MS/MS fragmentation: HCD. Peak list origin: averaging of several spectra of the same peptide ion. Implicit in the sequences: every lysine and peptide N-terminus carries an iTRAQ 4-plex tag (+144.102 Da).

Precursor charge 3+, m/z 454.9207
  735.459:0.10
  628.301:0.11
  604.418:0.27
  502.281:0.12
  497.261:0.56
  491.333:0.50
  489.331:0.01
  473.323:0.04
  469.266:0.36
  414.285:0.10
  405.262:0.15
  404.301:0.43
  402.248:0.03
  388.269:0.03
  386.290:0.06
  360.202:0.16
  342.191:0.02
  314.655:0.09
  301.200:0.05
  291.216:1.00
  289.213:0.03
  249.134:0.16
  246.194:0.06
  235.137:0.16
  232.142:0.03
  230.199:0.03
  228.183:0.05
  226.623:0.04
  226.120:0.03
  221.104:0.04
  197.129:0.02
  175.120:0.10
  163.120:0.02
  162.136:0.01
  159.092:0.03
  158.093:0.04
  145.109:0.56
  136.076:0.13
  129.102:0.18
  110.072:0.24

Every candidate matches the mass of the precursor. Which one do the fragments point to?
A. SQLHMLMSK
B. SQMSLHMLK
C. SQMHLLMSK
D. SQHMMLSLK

Choose D, SQHMMLSLK. Count the b and y ions that match: 4 for A, 5 for B, 7 for C and 12 for D.

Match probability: 0.99
Fragment annotation: 291.22 -> y1; 404.30 -> y2; 491.33 -> y3; 604.42 -> y4; 735.46 -> y5; 502.28 -> y7²⁺; 232.14 -> b1; 360.20 -> b2; 497.26 -> b3; 249.13 -> b3²⁺; 628.30 -> b4; 314.66 -> b4²⁺; 386.29 -> y2-H2O; 473.32 -> y3-H2O; 342.19 -> b2-H2O; 469.27 -> a3; 110.07 -> imm(H); 145.11 -> intact tag